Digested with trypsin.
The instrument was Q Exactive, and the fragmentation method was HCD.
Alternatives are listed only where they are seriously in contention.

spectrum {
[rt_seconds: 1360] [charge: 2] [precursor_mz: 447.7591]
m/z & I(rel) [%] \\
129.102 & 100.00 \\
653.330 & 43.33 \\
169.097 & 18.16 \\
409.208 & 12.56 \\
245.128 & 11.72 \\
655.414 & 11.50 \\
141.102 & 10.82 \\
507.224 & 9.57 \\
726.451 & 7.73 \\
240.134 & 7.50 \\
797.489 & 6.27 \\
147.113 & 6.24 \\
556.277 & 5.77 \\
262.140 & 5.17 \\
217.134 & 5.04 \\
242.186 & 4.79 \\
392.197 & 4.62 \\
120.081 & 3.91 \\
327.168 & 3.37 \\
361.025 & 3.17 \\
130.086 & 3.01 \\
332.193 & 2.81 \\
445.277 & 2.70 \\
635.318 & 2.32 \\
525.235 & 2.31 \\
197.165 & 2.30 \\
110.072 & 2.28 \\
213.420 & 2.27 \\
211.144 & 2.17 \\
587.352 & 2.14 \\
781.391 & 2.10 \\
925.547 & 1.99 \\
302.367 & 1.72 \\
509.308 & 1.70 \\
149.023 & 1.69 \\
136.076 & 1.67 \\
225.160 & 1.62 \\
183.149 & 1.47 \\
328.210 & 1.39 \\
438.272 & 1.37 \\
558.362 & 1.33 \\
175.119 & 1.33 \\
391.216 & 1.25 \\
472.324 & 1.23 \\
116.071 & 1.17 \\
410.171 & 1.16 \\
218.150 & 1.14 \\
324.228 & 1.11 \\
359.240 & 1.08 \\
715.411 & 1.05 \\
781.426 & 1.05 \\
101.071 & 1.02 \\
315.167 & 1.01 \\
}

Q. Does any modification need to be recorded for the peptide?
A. No modification to report.

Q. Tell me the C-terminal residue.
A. Residue: lysine (K).

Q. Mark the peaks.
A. {"147.113": "y(1) +K", "262.140": "y(2) +D", "409.208": "y(3) +F", "556.277": "y(4) +F", "653.330": "y(5) +P", "327.168": "y(5)++", "781.426": "y(6) +K", "391.216": "y(6)++", "242.186": "b(2) +LK", "129.102": "y(1)-H2O", "130.086": "y(1)-NH3", "635.318": "y(5)-H2O", "225.160": "b(2)-NH3", "392.197": "int. PFF", "410.171": "int. FFD", "507.224": "int. PFFD", "120.081": "imm F"}

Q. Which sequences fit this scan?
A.
1. LKPFFDK, very strong

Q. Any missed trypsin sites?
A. None were missed.

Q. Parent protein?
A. Acetyl-CoA C-acetyltransferase (JBJ86_02875, A0AAN5PHP2), residues 253 to 259 (shared; other genes: 5).

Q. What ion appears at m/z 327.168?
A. The peak at m/z 327.168 is y(5)++: the last 5 residues (PFFDK), charge 2+.

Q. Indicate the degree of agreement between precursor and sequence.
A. We calculate m/z 447.7578, so the error is +2.9 ppm.